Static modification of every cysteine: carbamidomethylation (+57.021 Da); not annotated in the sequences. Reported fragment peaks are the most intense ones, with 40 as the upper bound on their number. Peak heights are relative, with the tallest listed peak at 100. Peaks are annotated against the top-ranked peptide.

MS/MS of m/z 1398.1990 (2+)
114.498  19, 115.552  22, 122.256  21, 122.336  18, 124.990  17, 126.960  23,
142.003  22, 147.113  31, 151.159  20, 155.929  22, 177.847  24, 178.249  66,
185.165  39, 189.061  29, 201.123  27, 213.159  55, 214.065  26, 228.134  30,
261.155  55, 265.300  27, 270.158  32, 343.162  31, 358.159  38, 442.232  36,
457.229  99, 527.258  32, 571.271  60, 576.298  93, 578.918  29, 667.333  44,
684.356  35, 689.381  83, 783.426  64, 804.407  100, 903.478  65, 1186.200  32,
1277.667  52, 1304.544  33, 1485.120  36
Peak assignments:
y1 +K: 147.113
y2 +N: 261.155
y5 +SVE: 576.298
y6 +L: 689.381
y7 +D: 804.407
y8 +V: 903.478
y11 +FNI: 1277.667
b2 +VI: 213.159
b4 +ED: 457.229
b6 +LN: 684.356
b7 +V: 783.426
b6-NH3: 667.333
a2: 185.165
int(LS): 201.123
int(LN): 228.134
int(DLN): 343.162
int(IED): 358.159
int(DLNV): 442.232
Peptide call: VIEDLNVLDTENYFNIVDLSVENK
Posterior probability: 90%
PTMs: none; Molecular formula: C124H195N29O44; Monoisotopic mass: 2794.3913 Da; Explained intensity: 61%; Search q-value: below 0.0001; Protein match: DNA polymerase III subunit gamma/tau (dnaX, A0A2M8TRD9); Residues whose order the peaks leave open: V1-I2, E3-D4, L5-N6, L8-Y13, F14-I16, S20-E22

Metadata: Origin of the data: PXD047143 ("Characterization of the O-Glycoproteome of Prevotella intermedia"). The sample was obtained from Prevotella intermedia ATCC 25611 = DSM 20706. Experimental condition: strain: ATCC 25611. Proteins were subjected to digestion with trypsin. The data come from Orbitrap Fusion Lumos.